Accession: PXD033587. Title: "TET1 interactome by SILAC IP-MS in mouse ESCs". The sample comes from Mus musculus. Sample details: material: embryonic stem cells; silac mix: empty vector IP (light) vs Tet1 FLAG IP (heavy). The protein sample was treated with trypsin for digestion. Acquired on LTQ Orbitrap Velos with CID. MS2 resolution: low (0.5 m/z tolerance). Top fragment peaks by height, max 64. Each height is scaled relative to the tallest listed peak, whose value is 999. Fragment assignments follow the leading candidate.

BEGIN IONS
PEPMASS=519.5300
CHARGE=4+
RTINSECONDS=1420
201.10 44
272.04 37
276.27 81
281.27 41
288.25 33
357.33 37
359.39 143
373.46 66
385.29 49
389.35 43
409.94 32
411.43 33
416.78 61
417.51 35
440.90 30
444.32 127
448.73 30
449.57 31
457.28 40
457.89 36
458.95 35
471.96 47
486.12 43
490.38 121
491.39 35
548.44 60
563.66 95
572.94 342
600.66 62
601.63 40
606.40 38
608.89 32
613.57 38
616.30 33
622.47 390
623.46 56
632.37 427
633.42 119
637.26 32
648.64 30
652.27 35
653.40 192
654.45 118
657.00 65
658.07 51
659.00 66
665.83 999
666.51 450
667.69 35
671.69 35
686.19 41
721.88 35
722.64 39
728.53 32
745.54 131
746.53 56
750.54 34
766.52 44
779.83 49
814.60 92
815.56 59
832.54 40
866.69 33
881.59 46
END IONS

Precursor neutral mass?
In daltons, 2074.091, from (m/z − 1.00728) × 4.

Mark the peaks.
276.27 is b2; 389.35 is b3; 444.32 is y11+++; 572.94 is y9++; 622.47 is y10++; 632.37 is b5; 633.42 is b5 13C; 653.40 is y5-NH3; 665.83 is y11++; 722.64 is y12++; 745.54 is b6; 746.53 is b6 13C; 814.60 is b7-H2O; 832.54 is b7

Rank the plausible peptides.
FQIQDISVETEDNK[Label:13C(6)15N(2)]EK[Label:13C(6)15N(2)]K[Label:13C(6)15N(2)]
Probability correct: 0.99
Not ruled out: none

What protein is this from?
Spectrin beta chain, non-erythrocytic 1 (Sptbn1, Q62261), residues 157 to 173 (other genes whose proteins hold it: 1).

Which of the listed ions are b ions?
b2, b3, b5, b6 and b7.

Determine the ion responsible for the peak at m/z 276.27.
m/z 276.27 is identified as b2, representing the first 2 residues (FQ), charge 1+.